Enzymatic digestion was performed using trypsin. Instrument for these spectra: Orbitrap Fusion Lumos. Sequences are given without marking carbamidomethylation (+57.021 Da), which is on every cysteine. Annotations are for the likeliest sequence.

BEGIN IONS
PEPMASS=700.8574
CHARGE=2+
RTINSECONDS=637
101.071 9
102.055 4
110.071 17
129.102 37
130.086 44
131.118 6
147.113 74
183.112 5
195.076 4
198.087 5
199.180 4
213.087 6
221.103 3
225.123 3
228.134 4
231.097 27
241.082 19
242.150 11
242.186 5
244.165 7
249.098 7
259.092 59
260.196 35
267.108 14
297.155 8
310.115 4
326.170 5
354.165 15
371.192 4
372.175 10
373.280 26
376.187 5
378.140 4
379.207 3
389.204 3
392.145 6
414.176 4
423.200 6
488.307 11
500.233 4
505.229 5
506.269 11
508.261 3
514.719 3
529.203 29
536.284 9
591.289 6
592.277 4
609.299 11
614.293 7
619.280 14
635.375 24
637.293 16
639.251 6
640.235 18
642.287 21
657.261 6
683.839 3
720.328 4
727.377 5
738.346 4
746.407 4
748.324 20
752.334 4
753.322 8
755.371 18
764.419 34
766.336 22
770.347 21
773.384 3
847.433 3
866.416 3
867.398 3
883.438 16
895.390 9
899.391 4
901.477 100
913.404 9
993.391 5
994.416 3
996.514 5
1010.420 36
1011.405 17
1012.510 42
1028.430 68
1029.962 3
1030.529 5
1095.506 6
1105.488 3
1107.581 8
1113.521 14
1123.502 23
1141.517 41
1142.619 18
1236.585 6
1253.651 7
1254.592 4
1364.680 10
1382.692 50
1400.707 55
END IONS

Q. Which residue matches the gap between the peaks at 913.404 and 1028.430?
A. With a residue mass of 115.027, aspartate (D) matches the gap of 115.026.

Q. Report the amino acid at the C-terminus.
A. It is lysine (K).

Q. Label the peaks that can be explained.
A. {"901.48": "y7+", "147.11": "y1+", "1028.43": "b8+", "259.09": "b2+", "1400.71": "precursor+", "130.09": "y1-NH3+", "1012.51": "y8-NH3+", "1141.52": "b9+", "129.10": "y1-H2O+", "1010.42": "b8-H2O+", "260.20": "y2+", "764.42": "y6+", "529.20": "int(HEFD)", "231.10": "a2+", "373.28": "y3+", "635.38": "y5+", "1123.50": "b9-H2O+", "766.34": "b6+", "748.32": "b6-H2O+", "241.08": "b2-H2O+", "1142.62": "y9+", "1011.41": "b8-NH3+", "110.07": "imm. H", "637.29": "b5+", "354.17": "b3-H2O+", "619.28": "b5-H2O+", "1113.52": "a9+", "267.11": "int(HE)", "242.15": "int(LQ)", "488.31": "y4+", "506.27": "y8-H2O++", "609.30": "a5+", "372.18": "b3+", "913.40": "b7+", "101.07": "imm. Q", "895.39": "b7-H2O+", "249.10": "int(HE-H2O)", "1253.65": "y10-H2O+", "392.15": "int(EFD)", "1236.59": "b10-H2O+", "242.19": "y2-H2O+", "376.19": "int(FDL)", "505.23": "int(EFDL)", "1254.59": "b10+", "102.06": "a1+", "738.35": "a6+", "371.19": "int(ELQ)", "746.41": "y6-H2O+", "500.23": "b4+", "414.18": "int(HEF)", "379.21": "int(LQH)", "514.72": "b8++"}

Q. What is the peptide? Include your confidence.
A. EELQHEFDLLK 99%